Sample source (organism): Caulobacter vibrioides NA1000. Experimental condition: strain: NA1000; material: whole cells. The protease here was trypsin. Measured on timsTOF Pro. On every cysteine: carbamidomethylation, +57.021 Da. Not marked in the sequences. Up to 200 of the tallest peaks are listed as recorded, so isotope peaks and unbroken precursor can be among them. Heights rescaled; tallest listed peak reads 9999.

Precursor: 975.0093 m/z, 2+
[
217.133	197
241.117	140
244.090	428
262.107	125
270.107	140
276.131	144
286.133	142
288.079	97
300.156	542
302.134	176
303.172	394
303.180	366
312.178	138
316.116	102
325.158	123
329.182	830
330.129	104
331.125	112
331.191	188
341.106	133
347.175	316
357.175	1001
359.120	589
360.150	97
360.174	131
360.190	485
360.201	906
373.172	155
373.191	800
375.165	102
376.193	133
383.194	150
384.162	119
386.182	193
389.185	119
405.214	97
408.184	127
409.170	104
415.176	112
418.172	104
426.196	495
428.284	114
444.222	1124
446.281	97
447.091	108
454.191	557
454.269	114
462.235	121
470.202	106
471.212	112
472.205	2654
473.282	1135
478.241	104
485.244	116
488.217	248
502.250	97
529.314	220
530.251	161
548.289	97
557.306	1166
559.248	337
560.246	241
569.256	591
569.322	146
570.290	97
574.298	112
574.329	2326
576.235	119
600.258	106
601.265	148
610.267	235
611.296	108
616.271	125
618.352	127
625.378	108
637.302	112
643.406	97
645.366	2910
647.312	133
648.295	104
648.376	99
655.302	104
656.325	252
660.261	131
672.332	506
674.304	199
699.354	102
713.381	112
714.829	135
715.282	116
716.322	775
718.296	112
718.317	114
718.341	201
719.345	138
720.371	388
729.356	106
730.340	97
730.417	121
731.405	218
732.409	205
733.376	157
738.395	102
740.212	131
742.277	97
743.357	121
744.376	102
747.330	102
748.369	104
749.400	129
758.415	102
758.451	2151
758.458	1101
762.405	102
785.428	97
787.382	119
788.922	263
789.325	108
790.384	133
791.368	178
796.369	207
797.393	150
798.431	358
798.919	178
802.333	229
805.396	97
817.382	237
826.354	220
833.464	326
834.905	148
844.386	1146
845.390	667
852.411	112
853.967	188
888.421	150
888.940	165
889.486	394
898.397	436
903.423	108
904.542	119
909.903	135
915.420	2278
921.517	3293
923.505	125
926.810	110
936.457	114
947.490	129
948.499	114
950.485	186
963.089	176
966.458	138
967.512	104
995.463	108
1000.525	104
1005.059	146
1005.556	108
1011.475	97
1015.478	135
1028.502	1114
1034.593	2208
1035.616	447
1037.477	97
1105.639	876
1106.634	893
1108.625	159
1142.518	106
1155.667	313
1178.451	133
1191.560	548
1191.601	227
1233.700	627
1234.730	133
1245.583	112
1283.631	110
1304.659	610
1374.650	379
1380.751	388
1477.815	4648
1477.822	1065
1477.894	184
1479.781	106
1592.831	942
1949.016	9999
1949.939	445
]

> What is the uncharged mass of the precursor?
The calculation (m/z − 1.00728) × 2 returns 1948.004 Da.

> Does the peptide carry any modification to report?
The answer is no.

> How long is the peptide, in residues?
The peptide has 19 residues.

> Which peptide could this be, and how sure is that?
GDALDPFQALYLATLGGAR [99%]

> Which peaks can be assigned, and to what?
303.180: y3
360.201: y4
473.282: y5
574.329: y6
645.366: y7
758.451: y8
921.517: y9
1034.593: y10
1105.639: y11
1233.700: y12
1380.751: y13
1477.815: y14
1592.831: y15
244.090: b3
357.175: b4
472.205: b5
569.256: b6
716.322: b7
844.386: b8
915.420: b9
1028.502: b10
1191.560: b11
1304.659: b12
557.306: y6-NH3
730.417: y14-H2O²⁺
454.191: b5-H2O
898.397: b9-NH3
1011.475: b10-NH3
329.182: a4
1949.016: precursor
276.131: FQ internal
300.156: DAL internal
444.222: PFQA internal
488.217: DPFQ internal
720.371: PFQALY internal
845.390: b8 13C
1106.634: y11 13C

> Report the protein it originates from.
Guanine deaminase (CCNA_02699, A0A0H3CCV3), residues 341 to 359.

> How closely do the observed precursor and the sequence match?
Calculated m/z: 975.0100; error: -0.7 ppm.